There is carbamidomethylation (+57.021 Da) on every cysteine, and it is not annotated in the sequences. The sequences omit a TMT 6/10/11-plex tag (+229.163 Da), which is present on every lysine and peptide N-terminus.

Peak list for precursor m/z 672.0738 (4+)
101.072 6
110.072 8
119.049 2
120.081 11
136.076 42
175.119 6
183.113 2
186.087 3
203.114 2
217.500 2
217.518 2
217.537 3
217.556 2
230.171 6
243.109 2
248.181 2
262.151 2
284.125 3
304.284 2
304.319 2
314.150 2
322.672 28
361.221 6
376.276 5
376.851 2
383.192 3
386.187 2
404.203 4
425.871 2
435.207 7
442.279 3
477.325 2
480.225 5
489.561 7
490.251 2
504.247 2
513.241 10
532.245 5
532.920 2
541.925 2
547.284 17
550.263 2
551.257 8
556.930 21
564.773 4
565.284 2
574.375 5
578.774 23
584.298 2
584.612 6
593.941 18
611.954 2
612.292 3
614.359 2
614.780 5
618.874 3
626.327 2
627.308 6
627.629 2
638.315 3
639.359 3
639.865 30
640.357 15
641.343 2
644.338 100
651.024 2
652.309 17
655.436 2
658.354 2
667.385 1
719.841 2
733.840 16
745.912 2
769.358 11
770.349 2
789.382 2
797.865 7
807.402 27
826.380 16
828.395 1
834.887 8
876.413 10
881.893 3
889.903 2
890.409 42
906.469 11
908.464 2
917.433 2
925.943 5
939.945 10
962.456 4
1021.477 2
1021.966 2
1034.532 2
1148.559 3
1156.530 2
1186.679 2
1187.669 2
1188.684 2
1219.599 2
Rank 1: TRENECHFYAGGQVYPGEVSR
Estimated probability: 99%
Modified residues: only the fixed ones
Molecular formula: C113[13C]4H174N33[15N]O37S
Monoisotopic mass: 2684.2604 Da
Precursor error: +2.1 ppm
Intensity explained: 71%
Bond coverage: 13 of 20
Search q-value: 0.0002
Species: Rattus norvegicus
Stretches of unproven order: T1-H7, G17-E18
Assignments:
Q immonium	101.072
H immonium	110.072
F immonium	120.081
Y immonium	136.076
y1	175.119
internal GQ	186.087
intact tag	230.171
internal GGQ	243.109
y2	262.151
internal PGE	284.125
y6++	322.672
y3	361.221
internal PGEV	383.192
b7+++	386.187
y7++	404.203
b8+++	435.207
b9+++	489.561
b10+++	513.241
b11+++	532.245
y5	547.284
b12+++	551.257
b7++	578.774
b13+++	593.941
y6-H2O	626.327
y6-NH3	627.308
y6	644.338
b8++	652.309
b9++	733.840
b10++	769.358
y7-H2O	789.382
b11++	797.865
y7	807.402
b12++	826.380
b13-NH3++	881.893
b13++	890.409
y8	906.469
b14++	939.945
b15++	1021.477
y9	1034.532
y11	1148.559
b7	1156.530
y12	1219.599

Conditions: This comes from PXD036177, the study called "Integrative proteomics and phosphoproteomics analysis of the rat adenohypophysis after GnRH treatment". In terms of species, the sample is from Rattus norvegicus. Recorded for this sample: material: adenohypophysis; multiplexed conditions: negative control and GnRH (gonadorelin) treated. Protein digestion was performed with trypsin. Instrument used: Q Exactive HF. Fragmentation used: HCD.